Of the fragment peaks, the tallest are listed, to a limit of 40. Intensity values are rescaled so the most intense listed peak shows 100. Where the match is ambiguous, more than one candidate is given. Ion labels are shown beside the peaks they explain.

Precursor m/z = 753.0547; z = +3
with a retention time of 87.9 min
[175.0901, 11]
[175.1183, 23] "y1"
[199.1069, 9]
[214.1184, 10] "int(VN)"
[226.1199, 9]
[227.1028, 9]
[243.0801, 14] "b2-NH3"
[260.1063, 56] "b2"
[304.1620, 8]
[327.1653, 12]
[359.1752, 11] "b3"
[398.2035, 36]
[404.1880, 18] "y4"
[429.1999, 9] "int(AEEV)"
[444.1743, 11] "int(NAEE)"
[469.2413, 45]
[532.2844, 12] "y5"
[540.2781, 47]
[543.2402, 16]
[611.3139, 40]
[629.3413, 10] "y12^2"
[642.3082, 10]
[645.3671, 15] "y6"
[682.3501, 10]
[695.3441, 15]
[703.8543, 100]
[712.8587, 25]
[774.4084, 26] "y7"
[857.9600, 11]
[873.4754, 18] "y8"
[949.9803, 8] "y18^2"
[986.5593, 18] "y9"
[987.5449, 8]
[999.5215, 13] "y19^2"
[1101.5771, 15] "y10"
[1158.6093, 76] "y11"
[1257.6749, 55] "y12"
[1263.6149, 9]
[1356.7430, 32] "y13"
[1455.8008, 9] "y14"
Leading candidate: MQVNAEEVVVGDLVEIKGGDR, very high, 99%
Modified residues: none
Calculated mass: 2256.1420 Da
Precursor error: +0.1 ppm
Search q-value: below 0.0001
Source protein: Sodium/potassium-transporting ATPase subunit alpha-3 (Atp1a3, Q6PIC6)
Protein positions: 168-188

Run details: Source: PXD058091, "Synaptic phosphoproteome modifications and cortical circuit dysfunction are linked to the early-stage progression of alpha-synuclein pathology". Organism: Mus musculus. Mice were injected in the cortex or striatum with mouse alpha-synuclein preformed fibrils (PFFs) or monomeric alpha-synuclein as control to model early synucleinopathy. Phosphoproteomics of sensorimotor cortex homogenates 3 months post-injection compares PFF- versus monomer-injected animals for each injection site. Sample conditions: strain: C57; material: sensorimotor cortex homogenate; treatment: alpha-synuclein preformed fibrils; time: 3 months post-injection; extract: phosphopeptide enrichment (PolyMAC). The proteins were cleaved with trypsin. These are HCD spectra acquired on Orbitrap Fusion Lumos.